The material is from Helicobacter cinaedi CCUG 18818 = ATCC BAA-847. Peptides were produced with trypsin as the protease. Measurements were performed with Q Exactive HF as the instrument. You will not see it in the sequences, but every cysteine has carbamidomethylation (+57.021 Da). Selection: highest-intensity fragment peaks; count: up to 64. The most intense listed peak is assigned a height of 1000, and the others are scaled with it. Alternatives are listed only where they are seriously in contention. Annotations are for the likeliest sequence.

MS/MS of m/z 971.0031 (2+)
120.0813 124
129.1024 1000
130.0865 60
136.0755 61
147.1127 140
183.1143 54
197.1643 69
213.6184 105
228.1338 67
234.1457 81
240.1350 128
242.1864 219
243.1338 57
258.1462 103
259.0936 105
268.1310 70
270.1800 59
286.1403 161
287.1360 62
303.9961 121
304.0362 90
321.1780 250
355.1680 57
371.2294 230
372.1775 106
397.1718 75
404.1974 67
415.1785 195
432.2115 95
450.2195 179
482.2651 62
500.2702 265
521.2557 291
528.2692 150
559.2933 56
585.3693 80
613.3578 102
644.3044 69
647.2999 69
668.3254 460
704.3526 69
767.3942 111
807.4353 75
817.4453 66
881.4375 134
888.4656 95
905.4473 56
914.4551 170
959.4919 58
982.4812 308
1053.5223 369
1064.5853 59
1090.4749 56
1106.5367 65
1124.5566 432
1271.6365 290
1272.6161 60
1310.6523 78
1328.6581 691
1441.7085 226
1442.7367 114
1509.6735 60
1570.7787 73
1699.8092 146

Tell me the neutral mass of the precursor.
That works out to 1939.992 Da: (m/z − 1.00728) × 2.

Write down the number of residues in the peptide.
Residue count: 18.

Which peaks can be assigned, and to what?
m/z 147.1127: y1
m/z 234.1457: y2
m/z 321.1780: y3
m/z 450.2195: y4
m/z 521.2557: y5
m/z 668.3254: y6
m/z 767.3942: y7
m/z 881.4375: y8
m/z 982.4812: y9
m/z 1053.5223: y10
m/z 1124.5566: y11
m/z 1271.6365: y12
m/z 1328.6581: y13
m/z 1570.7787: y15
m/z 1699.8092: y16
m/z 914.4551: y17 2+
m/z 242.1864: b2
m/z 371.2294: b3
m/z 500.2702: b4
m/z 613.3578: b5
m/z 817.4453: b7
m/z 129.1024: y1-H2O
m/z 130.0865: y1-NH3
m/z 432.2115: y4-H2O
m/z 1106.5367: y11-H2O
m/z 1310.6523: y13-H2O
m/z 905.4473: y17-H2O 2+
m/z 482.2651: b4-H2O
m/z 240.1350: internal KE-H2O
m/z 243.1338: internal EL
m/z 258.1462: internal KE
m/z 259.0936: internal EE
m/z 287.1360: internal ATN
m/z 372.1775: internal EEL
m/z 120.0813: imm(F)

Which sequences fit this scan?
1) IKEELGFAATNVFAESSK, probability 0.99

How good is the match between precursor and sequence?
m/z calculated: 971.0018. Resulting error: +1.3 ppm.

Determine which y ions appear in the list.
y1, y2, y3, y4, y5, y6, y7, y8, y9, y10, y11, y12, y13, y15, y16 and y17.

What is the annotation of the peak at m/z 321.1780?
The m/z 321.1780 peak is y3, meaning the last 3 residues (SSK), charge 1+.

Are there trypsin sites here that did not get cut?
1, C-terminal to K2.